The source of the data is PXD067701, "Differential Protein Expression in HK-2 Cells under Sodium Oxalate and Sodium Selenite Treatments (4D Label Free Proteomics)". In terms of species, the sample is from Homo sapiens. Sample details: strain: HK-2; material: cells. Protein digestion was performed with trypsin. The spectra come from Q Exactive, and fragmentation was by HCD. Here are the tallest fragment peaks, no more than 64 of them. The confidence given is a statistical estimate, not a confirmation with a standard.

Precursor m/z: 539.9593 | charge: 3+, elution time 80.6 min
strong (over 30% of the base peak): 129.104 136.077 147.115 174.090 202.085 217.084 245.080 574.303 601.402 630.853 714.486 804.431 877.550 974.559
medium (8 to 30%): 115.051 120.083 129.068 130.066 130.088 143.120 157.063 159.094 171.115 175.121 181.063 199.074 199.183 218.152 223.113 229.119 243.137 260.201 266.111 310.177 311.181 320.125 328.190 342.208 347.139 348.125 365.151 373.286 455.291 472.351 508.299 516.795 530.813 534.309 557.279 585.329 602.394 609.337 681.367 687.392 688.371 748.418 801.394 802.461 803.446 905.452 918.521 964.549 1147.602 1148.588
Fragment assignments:
  129.104 y1-H2O
  130.088 y1-NH3
  147.115 y1
  217.084 a2
  218.152 y2
  245.080 b2
  310.177 int EVV-H2O
  328.190 int EVV
  342.208 int IID
  516.795 y9²⁺
  574.303 y10²⁺
  630.853 y11²⁺
  687.392 y12²⁺
  802.461 y7
  1147.602 y10
Peptide: DEIIDMVKEEVVAK (99%)
Elemental formula: C70H120N16O25S; Matched intensity: 29%; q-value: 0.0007; From protein: U6 snRNA-associated Sm-like protein LSm4 (LSM4, Q9Y4Z0); Protein positions: 73-86; Species: Homo sapiens; Cleavage: one end was not made by the enzyme; Stretches of unproven order: D1-E2, M6-V7, K8-V12